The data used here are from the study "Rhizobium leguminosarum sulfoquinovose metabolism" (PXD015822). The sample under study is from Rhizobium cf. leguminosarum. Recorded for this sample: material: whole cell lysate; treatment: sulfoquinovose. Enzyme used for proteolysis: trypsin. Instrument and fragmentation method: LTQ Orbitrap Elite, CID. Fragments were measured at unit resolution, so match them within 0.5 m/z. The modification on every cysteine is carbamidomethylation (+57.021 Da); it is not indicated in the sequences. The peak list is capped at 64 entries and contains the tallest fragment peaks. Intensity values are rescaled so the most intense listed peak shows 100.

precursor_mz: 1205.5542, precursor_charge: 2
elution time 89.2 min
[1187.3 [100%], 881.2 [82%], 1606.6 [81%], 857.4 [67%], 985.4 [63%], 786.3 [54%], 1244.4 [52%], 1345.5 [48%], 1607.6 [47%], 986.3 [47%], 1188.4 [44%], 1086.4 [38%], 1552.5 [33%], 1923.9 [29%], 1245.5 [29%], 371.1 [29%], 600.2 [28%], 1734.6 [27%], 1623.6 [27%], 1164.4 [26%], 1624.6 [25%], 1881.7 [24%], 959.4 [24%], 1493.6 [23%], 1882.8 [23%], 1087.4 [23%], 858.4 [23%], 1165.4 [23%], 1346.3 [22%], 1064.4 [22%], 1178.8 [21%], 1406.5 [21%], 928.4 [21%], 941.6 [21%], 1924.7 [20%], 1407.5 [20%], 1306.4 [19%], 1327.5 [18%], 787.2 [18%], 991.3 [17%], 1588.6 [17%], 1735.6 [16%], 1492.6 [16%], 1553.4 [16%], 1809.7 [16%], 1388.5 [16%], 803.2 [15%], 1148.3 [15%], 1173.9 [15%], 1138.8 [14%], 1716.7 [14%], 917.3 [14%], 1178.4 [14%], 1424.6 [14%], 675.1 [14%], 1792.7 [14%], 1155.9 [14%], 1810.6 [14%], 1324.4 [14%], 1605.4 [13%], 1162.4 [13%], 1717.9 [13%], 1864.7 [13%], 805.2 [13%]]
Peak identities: {"1187.3": "y11+", "1606.6": "y15+", "857.4": "y7+", "985.4": "y9+", "786.3": "y6+", "1244.4": "y12+", "1345.5": "y13+", "1607.6": "y15+ M+1", "986.3": "y9+ M+1", "1188.4": "y11+ M+1", "1086.4": "y10+", "1552.5": "b15+", "1245.5": "y12+ M+1", "371.1": "y3+", "600.2": "y5+", "1734.6": "y16+", "1623.6": "b16+", "1624.6": "b16+ M+1", "1881.7": "y17+", "1882.8": "y17+ M+1", "1087.4": "y10+ M+1", "858.4": "y7+ M+1", "1165.4": "b10+", "1346.3": "y13+ M+1", "1064.4": "b9+", "1406.5": "b13-H2O+", "928.4": "y8+", "941.6": "y17++", "1306.4": "b12-NH3+", "1327.5": "y13-H2O+", "787.2": "y6+ M+1", "991.3": "y18++", "1588.6": "y15-H2O+", "1735.6": "y16+ M+1", "1492.6": "y14+", "1553.4": "b15+ M+1", "1809.7": "b17+", "803.2": "b7+", "1148.3": "b10-NH3+", "1716.7": "y16-H2O+", "917.3": "b8+", "1424.6": "b13+", "675.1": "b6+", "1792.7": "b17-NH3+", "1810.6": "b17+ M+1", "1717.9": "y16-H2O+ M+1", "1864.7": "y17-NH3+"}
Peptide call: ADIEVFQNM(+15.99)TGTTGAAWNDPVR picked at isotope +1, leaning / ADIEVFQN(+0.98)M(+15.99)TGTTGAAWNDPVR, doubtful
Neutral mass: 2409.094 Da (M+1 peak)